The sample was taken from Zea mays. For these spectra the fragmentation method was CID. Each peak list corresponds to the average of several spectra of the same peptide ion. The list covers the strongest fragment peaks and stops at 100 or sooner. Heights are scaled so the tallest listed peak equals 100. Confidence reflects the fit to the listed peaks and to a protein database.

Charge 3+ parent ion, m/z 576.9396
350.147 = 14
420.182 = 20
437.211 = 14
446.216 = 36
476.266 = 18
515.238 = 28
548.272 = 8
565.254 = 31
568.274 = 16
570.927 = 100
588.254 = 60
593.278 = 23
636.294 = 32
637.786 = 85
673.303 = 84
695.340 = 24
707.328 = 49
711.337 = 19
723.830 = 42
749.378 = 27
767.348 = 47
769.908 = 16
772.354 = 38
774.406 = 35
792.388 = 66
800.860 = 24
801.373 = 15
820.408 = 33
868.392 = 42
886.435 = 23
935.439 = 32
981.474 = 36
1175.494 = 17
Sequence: QGPTAVC[+57.0215]EHLC[+57.0215]SLEK
Match confidence: 0.99
Mods: carbamidomethylation on C7 and carbamidomethylation on C11
Chemical formula: C71H117N21O25S2
Theoretical neutral mass: 1727.7971 Da
Bond coverage: 10 of 14
Annotation:
b5-H2O	437.21
y4	476.27
y13+++	515.24
precursor-H2O+++	570.93
y9++	588.25
y5	636.29
y10++	637.79
y11++	673.30
y12++	723.83
y6	749.38
y13++	772.35
y14++	800.86
y14++ isotope	801.37
y7	886.44
y9	1175.49